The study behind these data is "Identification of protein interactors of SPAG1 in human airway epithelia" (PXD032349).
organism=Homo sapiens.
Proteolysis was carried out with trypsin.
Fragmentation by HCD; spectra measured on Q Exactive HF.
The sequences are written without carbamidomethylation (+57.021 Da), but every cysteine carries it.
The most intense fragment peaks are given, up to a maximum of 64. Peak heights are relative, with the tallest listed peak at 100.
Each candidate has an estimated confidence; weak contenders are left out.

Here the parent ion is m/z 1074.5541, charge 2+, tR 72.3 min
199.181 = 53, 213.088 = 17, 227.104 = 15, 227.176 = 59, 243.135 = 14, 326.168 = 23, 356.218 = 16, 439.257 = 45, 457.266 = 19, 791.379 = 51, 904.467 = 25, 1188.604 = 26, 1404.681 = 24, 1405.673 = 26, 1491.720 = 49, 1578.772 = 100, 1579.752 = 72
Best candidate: ILETLSSSEGNILEDESAIK
Probability: 0.90
PTMs: none
Chemical formula: C91H154N22O37
Precursor error: +4.2 ppm
Intensity explained: 64%
Protein: Isoform 3 of Dynein axonemal heavy chain 12 (DNAH12, Q6ZR08-3)
Location: 217-236
Precursor neutral mass: 2147.094 Da
What each peak is:
| m/z | ion |
|---|---|
| 199.18 | a2 |
| 227.18 | b2 |
| 243.14 | internal-LE |
| 356.22 | b3 |
| 439.26 | b4-H2O |
| 457.27 | b4 |
| 791.38 | y7 |
| 904.47 | y8 |
| 1188.60 | y11 |
| 1404.68 | y13 |
| 1405.67 | y13 M+1 |
| 1491.72 | y14 |